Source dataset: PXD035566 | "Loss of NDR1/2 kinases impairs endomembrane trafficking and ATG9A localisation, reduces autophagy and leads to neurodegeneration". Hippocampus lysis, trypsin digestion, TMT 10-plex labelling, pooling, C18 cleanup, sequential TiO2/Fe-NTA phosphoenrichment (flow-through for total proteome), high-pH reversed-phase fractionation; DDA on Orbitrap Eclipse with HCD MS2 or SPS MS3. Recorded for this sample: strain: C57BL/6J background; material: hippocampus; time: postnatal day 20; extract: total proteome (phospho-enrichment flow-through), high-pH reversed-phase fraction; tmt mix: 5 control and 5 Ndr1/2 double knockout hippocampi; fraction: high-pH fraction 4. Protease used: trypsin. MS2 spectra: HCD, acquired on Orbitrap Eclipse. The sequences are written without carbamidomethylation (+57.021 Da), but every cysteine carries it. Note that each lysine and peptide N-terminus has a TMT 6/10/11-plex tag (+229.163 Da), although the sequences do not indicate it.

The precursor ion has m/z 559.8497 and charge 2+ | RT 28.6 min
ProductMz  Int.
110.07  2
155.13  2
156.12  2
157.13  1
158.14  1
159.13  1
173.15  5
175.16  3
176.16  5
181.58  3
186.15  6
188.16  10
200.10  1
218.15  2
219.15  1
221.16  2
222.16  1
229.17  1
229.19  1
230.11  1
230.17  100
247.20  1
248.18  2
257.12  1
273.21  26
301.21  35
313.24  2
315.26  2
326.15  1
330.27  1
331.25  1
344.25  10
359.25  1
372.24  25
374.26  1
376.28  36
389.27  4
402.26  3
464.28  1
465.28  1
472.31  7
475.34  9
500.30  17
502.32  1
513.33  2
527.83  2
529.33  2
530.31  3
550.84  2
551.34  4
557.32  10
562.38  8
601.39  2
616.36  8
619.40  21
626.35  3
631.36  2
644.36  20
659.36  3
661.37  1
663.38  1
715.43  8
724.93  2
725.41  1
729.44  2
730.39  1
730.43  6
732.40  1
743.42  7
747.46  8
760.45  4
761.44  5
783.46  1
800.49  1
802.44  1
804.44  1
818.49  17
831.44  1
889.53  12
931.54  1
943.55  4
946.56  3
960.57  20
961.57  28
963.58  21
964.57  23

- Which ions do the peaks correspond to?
  y1 +K 376.28; y2 +V 475.34; y3 +S 562.38; y4 +G 619.40; y5 +Q 747.46; y6 +A 818.49; b1 +A 301.21; b2 +A 372.24; b3 +Q 500.30; b4 +G 557.32; b5 +S 644.36; b6 +V 743.42; y1-NH3 359.25; y4-H2O 601.39; y5-H2O 729.44; y5-NH3 730.43; y6-H2O 800.49; b5-H2O 626.35; b6-H2O 725.41; a1 273.21; a2 344.25; a3 472.31; a4 529.33; a5 616.36; a6 715.43; p-H2O++ 550.84; p-NH3++ 551.34; AQ internal 200.10; AQG internal 257.12; whole tag 230.17

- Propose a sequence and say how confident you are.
  AAQGSVK
Estimated probability: 0.99

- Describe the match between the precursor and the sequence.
  From the calculated m/z, 559.8503, an error of -1.1 ppm follows.

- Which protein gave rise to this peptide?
  Protein lin-7 homolog B (Lin7b, O88951), residues 162 to 168.

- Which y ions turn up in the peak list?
  y1, y2, y3, y4, y5 and y6.

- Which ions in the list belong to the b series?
  b1, b2, b3, b4, b5 and b6.